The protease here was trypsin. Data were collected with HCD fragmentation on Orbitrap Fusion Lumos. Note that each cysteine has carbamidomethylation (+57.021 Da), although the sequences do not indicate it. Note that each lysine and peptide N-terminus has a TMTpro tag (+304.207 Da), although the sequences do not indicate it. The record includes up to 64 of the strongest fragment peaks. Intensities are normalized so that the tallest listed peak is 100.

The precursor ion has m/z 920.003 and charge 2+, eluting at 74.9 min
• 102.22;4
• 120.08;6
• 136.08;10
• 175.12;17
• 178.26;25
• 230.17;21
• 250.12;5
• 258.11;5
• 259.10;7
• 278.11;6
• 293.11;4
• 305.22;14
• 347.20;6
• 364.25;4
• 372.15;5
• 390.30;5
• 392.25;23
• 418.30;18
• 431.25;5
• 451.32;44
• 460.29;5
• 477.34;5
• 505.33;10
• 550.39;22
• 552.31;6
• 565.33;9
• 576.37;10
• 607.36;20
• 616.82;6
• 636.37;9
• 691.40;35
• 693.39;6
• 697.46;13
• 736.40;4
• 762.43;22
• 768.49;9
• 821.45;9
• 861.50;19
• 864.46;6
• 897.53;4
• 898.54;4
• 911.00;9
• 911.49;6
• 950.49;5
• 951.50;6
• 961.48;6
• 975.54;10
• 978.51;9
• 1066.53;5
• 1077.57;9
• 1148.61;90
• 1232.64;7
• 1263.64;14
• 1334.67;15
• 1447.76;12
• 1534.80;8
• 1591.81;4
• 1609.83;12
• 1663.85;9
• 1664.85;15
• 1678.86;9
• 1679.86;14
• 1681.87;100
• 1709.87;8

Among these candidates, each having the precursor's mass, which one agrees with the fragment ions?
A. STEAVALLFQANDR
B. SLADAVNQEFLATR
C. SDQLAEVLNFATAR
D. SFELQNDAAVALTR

SLADAVNQEFLATR (B). b and y ions matched in the spectrum: 4 for A, 20 for B, 5 for C and 5 for D.

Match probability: 99%
Annotation: 1148.61 [y(10)]; 691.40 [b(4)]; 392.25 [b(1)]; 762.43 [b(5)]; 607.36 [y(5)]; 861.50 [b(6)]; 175.12 [y(1)]; 1334.67 [y(12)]; 1263.64 [y(11)]; 305.22 [tag ion]; 1447.76 [y(13)]; 505.33 [b(2)]; 576.37 [b(3)]; 975.54 [b(7)]; 911.00 [precursor-H2O++]; 978.51 [y(8)]; 1077.57 [y(9)]; 1232.64 [b(9)]; 347.20 [y(3)]; 864.46 [y(7)]; 911.49 [precursor-NH3++]; 120.08 [imm. F]; 961.48 [y(8)-NH3]; 372.15 [NQE internal]; 460.29 [y(4)]; 477.34 [a(2)]; 258.11 [QE internal]; 736.40 [y(6)]; 364.25 [a(1)]